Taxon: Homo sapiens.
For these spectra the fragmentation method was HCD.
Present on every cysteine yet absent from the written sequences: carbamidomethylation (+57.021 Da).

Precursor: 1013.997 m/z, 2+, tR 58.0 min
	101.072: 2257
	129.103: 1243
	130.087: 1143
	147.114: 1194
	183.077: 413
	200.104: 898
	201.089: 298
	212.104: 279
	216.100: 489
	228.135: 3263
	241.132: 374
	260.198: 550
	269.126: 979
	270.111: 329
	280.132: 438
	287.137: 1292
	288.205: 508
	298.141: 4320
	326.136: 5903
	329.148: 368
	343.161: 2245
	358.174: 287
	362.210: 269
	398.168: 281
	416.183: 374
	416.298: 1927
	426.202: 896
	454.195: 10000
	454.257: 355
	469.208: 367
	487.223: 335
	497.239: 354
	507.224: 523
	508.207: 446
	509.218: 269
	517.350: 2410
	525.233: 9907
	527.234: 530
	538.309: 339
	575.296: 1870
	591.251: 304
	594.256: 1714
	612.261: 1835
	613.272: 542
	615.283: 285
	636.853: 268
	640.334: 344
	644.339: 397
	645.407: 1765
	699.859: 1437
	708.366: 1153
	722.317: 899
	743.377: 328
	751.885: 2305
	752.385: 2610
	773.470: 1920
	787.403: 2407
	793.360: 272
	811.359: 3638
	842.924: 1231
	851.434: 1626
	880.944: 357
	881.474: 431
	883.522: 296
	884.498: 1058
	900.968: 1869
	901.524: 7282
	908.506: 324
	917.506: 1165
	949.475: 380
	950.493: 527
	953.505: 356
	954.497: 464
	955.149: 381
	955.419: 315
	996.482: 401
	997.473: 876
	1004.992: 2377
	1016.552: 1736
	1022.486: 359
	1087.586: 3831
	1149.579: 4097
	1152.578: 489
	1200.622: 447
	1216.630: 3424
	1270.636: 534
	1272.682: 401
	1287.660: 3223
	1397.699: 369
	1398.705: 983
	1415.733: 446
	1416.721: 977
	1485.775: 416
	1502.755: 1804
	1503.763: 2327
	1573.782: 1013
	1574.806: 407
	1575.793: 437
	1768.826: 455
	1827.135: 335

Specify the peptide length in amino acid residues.
The peptide has 18 residues.

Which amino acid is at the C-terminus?
Lysine [K].

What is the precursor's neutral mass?
Computed: 2025.979 Da. Method: (m/z − 1.00728) × 2.

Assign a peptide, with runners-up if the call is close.
[Gln->pyro-Glu]-QDVQASQAEADQQQTRLK - confident, 99%

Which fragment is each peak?
454.195 b4, 525.233 b5, 901.524 y7, 326.136 b3, 298.141 a3, 1087.586 y9, 811.359 b8, 1216.630 y10, 228.135 int. VQ, 1287.660 y11, 752.385 y13^2 iso1, 517.350 y4, 787.403 y14^2, 1004.992 parent-18^2, 1503.763 y13 iso1, 751.885 y13^2, 101.072 immonium Q, 343.161 int. DVQ, 416.298 y3, 773.470 y6, 900.968 y16^2, 612.261 b6, 1502.755 y13, 645.407 y5, 1016.552 y8, 594.256 b6-18, 851.434 y15^2, 699.859 y12-17^2, 287.137 int. QAS, 129.103 y1-18, 842.924 y15-17^2, 147.114 y1, 708.366 y12^2, 130.087 y1-17, 884.498 y7-17, 1573.782 y14, 1398.705 y12-17, 269.126 int. QAS-18, 722.317 b7-18, 200.104 int. QA, 426.202 a4, 260.198 y2, 1270.636 y11-17, 507.224 b5-18, 216.100 int. SQ, 508.207 b5-17, 1415.733 y12, 183.077 int. AE-18, 644.339 y11^2, 949.475 y17-18^2, 1397.699 y12-18, 329.148 int. QAE, 497.239 a5, 743.377 y13-17^2, 201.089 int. AE, 883.522 y7-18, 358.174 int. QQT, 793.360 b8-18

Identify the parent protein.
Ribosome-binding protein 1 (RRBP1, Q9P2E9), residues 973 to 990.